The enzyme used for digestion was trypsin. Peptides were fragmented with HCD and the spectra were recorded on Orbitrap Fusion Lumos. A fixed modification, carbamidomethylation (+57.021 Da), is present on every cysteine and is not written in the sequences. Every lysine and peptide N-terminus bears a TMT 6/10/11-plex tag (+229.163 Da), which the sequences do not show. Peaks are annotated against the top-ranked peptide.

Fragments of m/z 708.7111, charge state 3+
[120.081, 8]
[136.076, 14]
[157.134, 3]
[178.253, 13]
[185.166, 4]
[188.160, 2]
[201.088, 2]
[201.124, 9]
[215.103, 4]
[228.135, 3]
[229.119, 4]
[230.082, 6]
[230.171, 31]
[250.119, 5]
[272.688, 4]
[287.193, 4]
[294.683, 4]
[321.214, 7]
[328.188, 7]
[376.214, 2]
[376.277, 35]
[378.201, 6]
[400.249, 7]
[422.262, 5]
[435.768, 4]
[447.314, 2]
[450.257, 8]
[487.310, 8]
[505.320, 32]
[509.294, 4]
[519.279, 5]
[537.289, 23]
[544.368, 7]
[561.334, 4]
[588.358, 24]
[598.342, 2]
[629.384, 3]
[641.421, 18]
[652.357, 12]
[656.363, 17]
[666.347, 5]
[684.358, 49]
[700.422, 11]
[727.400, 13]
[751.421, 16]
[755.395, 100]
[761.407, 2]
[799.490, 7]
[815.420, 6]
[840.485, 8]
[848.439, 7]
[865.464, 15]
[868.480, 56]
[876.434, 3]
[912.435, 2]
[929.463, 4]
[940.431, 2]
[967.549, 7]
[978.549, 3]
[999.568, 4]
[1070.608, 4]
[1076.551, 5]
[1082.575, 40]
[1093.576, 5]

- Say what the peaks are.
  y1 (376.277); y2 (505.320); y3 (652.357); y4 (815.420); y5 (929.463); b1 (287.193); b2 (450.257); b3 (537.289); b4 (684.358); b5 (755.395); b6 (868.480); b7 (967.549); b8 (1082.575); y2-H2O (487.310); y3-CH4SO (588.358); y4-CH4SO (751.421); y5-CH4SO (865.464); y5-NH3 (912.435); y6-CH4SO (978.549); y7-CH4SO (1093.576); b3-H2O (519.279); b4-H2O (666.347); a2 (422.262); a3 (509.294); a4 (656.363); a5 (727.400); a6 (840.485); int DL-CO (201.124); int VD (215.103); int LN (228.135); int DL (229.119); int LVD (328.188); imm(F) (120.081); imm(Y) (136.076); cleaved tag (230.171)

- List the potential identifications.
  GYSFALVDLNYM[+15.9949]EK
ID confidence: 99%

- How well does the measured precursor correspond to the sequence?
  The calculated m/z is 708.7078, so the error is +4.7 ppm.

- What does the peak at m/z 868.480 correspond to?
  That peak, m/z 868.480, is b6: the first 6 residues (GYSFAL), charge 1+.